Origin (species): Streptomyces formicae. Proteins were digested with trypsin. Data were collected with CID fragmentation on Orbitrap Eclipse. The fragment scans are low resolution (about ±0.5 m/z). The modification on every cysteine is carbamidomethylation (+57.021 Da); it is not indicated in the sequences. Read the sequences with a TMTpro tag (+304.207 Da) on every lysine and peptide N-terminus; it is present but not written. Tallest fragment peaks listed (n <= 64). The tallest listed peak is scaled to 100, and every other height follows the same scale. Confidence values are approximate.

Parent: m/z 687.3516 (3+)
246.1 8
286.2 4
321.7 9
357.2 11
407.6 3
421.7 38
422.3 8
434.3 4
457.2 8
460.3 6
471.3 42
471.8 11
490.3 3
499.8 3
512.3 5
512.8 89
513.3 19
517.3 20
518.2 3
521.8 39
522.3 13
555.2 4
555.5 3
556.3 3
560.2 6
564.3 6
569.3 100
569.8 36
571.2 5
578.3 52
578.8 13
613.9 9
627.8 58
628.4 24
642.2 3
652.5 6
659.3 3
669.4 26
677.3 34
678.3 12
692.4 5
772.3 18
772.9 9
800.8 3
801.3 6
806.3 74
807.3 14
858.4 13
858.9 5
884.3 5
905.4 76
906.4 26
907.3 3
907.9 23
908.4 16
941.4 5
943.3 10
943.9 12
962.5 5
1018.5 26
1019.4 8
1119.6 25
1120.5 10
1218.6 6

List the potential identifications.
- EHAAEVTLVECGDVAR (0.99)

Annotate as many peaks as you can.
{"246.1": "y2+", "460.3": "y4+", "517.3": "y5+", "677.3": "y6+", "806.3": "y7+", "905.4": "y8+", "1018.5": "y9+", "1119.6": "y10+", "560.2": "y10++", "1218.6": "y11+", "434.3": "b1+", "571.2": "b2+", "286.2": "b2++", "642.2": "b3+", "321.7": "b3++", "357.2": "b4++", "421.7": "b5++", "941.4": "b6+", "471.3": "b6++", "521.8": "b7++", "578.3": "b8++", "627.8": "b9++", "692.4": "b10++", "772.3": "b11++", "858.4": "b13++", "907.9": "b14++", "943.9": "b15++", "659.3": "y6-H2O+", "569.3": "b8-H2O++", "518.2": "y5+ iso1", "678.3": "y6+ iso1", "807.3": "y7+ iso1", "906.4": "y8+ iso1", "1019.4": "y9+ iso1", "1120.5": "y10+ iso1"}